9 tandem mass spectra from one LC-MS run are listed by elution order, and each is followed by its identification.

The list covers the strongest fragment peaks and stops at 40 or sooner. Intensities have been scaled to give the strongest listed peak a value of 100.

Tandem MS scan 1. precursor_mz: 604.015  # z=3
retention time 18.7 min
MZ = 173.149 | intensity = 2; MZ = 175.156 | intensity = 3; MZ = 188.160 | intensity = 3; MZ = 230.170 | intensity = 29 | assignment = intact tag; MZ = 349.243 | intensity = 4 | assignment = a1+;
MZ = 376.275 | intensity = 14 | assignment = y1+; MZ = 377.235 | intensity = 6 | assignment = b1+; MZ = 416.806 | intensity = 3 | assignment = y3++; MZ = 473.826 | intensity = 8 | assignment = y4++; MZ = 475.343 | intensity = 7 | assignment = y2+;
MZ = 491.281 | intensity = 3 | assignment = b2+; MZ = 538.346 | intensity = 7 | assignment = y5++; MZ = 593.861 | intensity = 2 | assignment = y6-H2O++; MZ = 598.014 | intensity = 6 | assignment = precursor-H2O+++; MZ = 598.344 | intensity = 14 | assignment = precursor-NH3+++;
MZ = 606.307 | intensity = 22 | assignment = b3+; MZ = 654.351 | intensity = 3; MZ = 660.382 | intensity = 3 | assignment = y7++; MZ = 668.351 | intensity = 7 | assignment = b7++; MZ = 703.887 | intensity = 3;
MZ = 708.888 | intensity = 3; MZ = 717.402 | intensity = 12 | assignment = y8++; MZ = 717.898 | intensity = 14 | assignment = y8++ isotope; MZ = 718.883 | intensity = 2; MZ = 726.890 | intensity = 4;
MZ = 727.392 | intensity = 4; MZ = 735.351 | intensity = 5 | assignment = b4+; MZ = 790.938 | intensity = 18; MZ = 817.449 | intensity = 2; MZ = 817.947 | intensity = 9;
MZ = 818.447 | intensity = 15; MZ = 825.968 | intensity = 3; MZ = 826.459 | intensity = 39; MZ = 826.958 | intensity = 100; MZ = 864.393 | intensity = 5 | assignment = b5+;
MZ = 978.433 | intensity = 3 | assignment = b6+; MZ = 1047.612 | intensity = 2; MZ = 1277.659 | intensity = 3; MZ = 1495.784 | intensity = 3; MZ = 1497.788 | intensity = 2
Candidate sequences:
1. (tmt)-FNDEENK(tmt)VK(tmt) [0.99]
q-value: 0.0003

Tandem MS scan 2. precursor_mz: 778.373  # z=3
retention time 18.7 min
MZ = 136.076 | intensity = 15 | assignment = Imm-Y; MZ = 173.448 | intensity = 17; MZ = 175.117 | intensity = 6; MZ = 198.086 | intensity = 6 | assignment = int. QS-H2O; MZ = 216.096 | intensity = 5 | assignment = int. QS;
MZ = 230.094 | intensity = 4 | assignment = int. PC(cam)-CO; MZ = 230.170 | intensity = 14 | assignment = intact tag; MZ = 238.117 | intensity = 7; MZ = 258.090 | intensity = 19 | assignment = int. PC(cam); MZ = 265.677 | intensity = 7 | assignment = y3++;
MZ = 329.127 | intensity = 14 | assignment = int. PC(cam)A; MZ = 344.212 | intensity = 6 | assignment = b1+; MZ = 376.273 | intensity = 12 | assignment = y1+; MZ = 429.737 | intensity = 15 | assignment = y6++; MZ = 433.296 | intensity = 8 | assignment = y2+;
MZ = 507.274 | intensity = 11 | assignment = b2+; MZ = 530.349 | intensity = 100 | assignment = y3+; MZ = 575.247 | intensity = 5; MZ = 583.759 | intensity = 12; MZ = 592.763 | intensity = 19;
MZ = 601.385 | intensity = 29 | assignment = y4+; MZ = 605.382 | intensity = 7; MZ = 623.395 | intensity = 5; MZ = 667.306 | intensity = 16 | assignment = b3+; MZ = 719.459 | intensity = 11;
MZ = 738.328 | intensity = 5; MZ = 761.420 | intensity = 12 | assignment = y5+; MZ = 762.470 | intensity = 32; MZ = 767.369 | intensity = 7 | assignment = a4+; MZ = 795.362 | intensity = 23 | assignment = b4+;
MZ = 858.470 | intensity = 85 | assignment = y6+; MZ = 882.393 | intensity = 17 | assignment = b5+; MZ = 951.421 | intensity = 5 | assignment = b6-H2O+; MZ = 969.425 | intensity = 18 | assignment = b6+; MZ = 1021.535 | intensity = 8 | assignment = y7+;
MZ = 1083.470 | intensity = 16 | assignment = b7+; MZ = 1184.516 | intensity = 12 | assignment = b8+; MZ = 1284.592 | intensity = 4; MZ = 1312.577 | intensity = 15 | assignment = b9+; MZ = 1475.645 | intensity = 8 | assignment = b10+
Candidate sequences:
1. (tmt)-NYC(cam)QSSNTQYPC(cam)APGK(tmt) [0.99]
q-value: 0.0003

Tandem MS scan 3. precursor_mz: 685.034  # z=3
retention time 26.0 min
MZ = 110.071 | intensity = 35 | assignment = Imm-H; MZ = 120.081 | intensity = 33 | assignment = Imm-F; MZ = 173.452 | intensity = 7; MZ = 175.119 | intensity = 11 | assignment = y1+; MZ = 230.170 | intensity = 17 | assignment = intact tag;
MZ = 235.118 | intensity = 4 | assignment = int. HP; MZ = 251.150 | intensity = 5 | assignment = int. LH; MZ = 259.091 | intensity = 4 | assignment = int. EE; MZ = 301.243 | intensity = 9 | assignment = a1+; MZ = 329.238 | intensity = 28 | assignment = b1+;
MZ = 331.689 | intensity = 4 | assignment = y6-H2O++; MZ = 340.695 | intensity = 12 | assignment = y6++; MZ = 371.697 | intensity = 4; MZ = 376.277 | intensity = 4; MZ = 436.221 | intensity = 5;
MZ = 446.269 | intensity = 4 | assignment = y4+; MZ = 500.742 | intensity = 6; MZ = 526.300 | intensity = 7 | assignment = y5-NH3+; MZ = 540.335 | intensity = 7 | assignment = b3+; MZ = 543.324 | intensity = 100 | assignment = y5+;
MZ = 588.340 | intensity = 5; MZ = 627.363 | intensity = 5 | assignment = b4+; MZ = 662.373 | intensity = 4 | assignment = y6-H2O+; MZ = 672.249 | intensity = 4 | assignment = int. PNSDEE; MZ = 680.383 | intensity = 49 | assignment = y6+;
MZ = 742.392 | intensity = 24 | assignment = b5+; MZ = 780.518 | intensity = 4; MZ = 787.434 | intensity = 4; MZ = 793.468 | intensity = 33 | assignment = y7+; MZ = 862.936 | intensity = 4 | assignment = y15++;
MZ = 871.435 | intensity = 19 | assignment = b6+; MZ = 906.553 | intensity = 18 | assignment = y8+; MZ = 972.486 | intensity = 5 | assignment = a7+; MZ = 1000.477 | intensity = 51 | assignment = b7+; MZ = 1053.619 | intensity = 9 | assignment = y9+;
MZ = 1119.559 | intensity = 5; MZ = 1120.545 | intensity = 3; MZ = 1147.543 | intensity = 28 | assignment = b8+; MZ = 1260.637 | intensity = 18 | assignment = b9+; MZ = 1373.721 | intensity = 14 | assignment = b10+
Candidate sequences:
1. (tmt)-VPNSDEEFLLHPATVR [0.99]
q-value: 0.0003

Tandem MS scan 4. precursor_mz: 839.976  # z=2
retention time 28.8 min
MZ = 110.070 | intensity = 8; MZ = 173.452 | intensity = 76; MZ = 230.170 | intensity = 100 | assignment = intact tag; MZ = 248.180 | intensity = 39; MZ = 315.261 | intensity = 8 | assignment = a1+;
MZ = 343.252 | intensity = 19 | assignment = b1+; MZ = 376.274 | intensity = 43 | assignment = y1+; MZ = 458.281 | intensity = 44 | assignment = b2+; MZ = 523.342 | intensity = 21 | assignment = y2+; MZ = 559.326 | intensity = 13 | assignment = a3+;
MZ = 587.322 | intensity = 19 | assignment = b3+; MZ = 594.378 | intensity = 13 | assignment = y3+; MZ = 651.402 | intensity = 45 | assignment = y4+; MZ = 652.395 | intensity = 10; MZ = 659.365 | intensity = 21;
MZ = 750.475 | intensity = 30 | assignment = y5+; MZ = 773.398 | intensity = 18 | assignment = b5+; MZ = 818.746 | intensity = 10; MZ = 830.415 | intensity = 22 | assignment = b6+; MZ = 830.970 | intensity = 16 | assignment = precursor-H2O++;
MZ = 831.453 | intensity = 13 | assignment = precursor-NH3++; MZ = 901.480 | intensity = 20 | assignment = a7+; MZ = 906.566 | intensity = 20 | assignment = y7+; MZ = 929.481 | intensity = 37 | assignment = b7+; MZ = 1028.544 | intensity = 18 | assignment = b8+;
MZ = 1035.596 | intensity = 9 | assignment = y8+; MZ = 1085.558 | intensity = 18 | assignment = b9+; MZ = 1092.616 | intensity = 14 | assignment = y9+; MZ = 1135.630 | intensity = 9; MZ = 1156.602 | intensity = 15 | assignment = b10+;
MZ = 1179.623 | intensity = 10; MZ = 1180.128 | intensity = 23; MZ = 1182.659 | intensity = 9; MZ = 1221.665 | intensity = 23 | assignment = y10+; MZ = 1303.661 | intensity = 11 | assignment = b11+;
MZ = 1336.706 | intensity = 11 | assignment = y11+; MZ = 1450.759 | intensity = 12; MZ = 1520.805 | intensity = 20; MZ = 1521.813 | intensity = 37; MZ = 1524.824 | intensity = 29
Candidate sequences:
1. (tmt)-LDEGEGVVGAFK(tmt) [0.99]
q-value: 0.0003

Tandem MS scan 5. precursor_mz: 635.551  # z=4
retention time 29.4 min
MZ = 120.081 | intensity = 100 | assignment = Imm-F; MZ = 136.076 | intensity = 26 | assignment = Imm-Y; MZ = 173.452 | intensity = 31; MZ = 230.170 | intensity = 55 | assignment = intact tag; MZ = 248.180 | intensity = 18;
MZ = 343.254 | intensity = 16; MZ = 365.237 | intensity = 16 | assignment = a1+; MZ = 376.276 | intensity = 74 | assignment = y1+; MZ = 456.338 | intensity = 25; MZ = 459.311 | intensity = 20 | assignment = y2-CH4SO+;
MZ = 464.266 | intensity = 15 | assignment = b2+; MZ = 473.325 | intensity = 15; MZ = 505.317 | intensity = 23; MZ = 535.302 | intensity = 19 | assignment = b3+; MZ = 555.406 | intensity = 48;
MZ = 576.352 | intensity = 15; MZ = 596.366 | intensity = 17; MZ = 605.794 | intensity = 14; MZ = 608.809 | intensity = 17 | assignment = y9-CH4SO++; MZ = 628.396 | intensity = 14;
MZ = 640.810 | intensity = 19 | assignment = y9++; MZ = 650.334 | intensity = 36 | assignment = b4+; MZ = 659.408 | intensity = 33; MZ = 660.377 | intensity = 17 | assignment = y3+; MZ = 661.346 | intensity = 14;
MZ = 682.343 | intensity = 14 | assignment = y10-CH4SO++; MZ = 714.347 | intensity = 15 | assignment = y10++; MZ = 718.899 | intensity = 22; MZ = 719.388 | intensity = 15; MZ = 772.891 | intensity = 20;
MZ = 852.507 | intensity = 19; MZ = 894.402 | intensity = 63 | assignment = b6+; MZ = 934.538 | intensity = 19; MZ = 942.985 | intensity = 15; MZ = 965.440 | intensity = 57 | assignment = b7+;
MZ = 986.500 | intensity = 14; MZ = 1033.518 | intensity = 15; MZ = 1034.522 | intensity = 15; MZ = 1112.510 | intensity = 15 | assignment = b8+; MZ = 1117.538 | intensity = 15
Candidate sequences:
1. (tmt)-YAADEDAFFADYAEAHM(ox)K(tmt) [0.99]
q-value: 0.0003

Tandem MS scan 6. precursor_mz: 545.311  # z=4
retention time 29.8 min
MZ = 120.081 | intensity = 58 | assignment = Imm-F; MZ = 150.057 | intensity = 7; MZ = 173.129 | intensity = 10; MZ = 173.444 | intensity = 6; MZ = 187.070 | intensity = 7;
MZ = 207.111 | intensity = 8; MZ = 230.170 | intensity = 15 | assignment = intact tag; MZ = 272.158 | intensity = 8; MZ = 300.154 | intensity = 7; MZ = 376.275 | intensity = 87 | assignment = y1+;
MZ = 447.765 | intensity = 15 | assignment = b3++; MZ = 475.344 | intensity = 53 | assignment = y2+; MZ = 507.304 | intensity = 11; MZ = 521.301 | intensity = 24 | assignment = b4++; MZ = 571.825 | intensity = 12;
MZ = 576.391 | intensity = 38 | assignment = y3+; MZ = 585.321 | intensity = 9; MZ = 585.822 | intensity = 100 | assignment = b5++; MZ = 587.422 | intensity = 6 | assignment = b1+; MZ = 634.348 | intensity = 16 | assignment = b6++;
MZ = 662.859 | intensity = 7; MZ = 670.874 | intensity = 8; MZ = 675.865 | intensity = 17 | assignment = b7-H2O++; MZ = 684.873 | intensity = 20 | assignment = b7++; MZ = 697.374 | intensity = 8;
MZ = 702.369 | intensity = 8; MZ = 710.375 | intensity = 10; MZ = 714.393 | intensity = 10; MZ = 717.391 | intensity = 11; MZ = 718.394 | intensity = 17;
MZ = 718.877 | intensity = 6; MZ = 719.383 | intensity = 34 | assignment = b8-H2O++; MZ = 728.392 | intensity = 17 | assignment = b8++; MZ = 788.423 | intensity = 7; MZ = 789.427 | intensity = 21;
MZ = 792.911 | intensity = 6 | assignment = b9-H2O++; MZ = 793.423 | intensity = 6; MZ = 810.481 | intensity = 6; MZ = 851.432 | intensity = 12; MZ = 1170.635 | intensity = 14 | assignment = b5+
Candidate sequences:
1. (tmt)-K(tmt)FC(cam)FEPTSFTVK(tmt) [0.99]
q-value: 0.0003

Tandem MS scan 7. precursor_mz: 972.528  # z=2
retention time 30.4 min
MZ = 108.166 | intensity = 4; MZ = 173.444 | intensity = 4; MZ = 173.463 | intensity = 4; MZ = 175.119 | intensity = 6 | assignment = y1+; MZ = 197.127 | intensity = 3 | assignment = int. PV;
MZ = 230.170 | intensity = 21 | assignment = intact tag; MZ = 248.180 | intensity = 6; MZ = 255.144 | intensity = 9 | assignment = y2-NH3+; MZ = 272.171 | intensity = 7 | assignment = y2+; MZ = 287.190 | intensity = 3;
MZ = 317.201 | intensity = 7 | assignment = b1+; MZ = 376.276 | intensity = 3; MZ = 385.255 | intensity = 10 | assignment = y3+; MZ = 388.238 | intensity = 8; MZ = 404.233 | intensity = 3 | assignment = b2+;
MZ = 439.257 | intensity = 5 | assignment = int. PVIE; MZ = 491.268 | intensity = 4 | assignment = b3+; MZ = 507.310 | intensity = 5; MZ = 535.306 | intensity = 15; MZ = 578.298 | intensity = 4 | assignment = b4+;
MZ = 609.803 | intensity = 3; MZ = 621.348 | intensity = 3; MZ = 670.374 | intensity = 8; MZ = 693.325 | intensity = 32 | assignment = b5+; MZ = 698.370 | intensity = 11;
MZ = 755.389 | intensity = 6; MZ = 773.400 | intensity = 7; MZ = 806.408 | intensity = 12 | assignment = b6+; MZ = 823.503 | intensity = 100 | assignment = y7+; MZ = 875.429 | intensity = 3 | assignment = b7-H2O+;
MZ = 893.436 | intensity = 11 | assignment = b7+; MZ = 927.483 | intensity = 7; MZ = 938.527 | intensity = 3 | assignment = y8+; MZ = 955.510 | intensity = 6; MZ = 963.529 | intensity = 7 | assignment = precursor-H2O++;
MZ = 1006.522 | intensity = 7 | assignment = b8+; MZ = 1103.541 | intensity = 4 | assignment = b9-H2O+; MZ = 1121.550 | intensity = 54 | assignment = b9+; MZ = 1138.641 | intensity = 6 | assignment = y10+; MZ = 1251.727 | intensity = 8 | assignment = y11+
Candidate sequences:
1. (tmt)-SSSSDISIDPVIELPR [0.99]
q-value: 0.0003

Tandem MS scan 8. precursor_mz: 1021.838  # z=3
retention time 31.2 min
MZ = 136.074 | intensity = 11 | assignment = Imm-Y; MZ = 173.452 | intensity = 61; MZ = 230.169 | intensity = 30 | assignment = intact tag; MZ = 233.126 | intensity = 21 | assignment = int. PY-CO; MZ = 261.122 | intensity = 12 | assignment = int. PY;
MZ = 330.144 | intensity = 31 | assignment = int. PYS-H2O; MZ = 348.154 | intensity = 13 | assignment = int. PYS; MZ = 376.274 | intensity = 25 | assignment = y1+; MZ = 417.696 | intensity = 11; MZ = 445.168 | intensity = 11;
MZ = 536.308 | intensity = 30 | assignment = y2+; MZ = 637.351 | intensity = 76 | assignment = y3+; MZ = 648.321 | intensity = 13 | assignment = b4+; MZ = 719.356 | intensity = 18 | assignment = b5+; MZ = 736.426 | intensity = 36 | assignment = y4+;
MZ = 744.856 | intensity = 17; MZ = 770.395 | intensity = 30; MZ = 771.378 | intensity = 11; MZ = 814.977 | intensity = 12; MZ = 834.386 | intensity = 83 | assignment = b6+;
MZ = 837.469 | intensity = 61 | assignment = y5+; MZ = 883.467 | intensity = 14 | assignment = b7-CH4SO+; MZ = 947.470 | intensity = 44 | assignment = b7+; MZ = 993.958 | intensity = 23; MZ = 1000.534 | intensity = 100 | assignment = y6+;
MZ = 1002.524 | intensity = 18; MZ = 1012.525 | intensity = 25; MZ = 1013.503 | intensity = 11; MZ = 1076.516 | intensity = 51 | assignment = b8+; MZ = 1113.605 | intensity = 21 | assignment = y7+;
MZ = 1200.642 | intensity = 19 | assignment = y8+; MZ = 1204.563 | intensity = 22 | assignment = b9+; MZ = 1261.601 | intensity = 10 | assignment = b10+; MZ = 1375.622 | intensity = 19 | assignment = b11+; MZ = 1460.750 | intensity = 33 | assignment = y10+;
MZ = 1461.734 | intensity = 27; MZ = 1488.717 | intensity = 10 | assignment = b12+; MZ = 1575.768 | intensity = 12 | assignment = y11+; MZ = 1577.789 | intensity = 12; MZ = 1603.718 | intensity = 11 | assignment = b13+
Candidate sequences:
1. (tmt)-AM(ox)EAADLEQGNIDPYSIYTVTC(cam)K(tmt) [0.99]
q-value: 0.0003

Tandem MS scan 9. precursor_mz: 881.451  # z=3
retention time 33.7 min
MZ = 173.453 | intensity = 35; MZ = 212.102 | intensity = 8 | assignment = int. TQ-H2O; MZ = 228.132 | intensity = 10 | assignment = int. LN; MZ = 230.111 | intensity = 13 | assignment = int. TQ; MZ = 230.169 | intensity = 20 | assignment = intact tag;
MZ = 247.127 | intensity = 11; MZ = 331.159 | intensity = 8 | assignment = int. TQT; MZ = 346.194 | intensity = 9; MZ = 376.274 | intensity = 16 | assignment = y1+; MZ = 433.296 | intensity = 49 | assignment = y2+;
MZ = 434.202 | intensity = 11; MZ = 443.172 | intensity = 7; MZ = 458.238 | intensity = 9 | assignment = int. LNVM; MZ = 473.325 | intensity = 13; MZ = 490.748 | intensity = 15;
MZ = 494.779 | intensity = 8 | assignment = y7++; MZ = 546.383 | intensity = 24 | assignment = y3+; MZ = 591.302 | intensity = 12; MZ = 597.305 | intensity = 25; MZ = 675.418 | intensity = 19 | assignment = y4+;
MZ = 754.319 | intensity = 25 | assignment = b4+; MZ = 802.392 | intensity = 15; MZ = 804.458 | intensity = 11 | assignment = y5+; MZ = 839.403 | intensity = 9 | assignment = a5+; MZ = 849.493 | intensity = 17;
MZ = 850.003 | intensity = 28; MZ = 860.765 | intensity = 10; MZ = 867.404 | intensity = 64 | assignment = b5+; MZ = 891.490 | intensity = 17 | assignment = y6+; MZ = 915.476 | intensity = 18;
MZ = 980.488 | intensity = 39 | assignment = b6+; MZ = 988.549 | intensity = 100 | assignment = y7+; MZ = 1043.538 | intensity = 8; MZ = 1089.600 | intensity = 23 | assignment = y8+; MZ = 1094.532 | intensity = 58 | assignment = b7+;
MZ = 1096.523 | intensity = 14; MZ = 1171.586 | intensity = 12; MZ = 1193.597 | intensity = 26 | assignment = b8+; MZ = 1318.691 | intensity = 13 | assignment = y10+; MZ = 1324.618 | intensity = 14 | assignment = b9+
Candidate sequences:
1. (tmt)-FC(cam)GC(cam)LLNVMTQTPSEEIGK(tmt) [0.99]
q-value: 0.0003

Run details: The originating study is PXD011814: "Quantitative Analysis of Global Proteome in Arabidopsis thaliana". Organism: Arabidopsis thaliana. Sample conditions: material: seedling. Cleaved with trypsin. The mass spectrometer used was Q Exactive, with HCD as the fragmentation method.